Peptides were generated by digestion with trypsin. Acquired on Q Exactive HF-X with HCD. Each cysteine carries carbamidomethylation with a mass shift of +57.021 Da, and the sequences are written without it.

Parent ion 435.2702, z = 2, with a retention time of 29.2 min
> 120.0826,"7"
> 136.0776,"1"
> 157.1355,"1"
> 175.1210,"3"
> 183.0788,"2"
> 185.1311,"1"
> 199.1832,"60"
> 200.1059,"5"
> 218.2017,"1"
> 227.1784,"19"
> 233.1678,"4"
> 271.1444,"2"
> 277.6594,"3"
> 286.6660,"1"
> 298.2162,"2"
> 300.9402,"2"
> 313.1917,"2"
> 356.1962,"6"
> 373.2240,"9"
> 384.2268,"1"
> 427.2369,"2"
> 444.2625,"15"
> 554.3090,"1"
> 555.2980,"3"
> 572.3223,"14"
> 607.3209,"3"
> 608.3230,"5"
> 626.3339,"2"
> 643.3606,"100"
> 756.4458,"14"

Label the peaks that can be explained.
int IA-CO at 157.1355 | y1 at 175.1210 | int IA at 185.1311 | a2 at 199.1832 | int AQ at 200.1059 | b2 at 227.1784 | int AQA at 271.1444 | y5-H2O^2+ at 277.6594 | y5^2+ at 286.6660 | b3 at 298.2162 | int IAQ at 313.1917 | y3-NH3 at 356.1962 | y3 at 373.2240 | int IAQA at 384.2268 | y4-NH3 at 427.2369 | y4 at 444.2625 | y5-H2O at 554.3090 | y5-NH3 at 555.2980 | y5 at 572.3223 | y6-NH3 at 626.3339 | y6 at 643.3606 | y7 at 756.4458

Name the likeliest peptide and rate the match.
IIAQAPTR [99%]